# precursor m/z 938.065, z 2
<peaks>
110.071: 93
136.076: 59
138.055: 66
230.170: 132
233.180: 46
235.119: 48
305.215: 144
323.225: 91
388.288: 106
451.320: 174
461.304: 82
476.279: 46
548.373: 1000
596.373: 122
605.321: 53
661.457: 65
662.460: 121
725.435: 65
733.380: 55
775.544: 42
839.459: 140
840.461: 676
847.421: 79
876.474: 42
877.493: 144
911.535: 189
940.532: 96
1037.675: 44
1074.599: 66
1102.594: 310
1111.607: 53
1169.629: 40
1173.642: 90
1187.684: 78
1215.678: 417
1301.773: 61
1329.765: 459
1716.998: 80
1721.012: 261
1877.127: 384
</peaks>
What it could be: {"YK(tmtpro)QDVYLLPK(tmtpro)": "high"}
Calculated mass: 1874.1163 Da | Share of listed intensity explained: 27% | Cleavages seen: 5 of 9 | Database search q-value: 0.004 | Order not shown by the fragments: Y1-K2, Q3-D4, V5-L7
Assigned peaks:
136.08  immonium Y
305.22  cleaved tag
451.32  y1+
548.37  y2+
596.37  b2+
661.46  y3+
839.46  b4+

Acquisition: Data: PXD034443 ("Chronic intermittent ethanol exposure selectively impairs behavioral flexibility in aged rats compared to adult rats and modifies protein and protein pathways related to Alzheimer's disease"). organism=Rattus norvegicus. Sample conditions: material: hippocampus; time: young adult (8 weeks old at start); tmt mix: ethanol gavage and water gavage rats; fraction: 9. Cleavage enzyme: trypsin. Measurements were performed with Q Exactive HF as the instrument.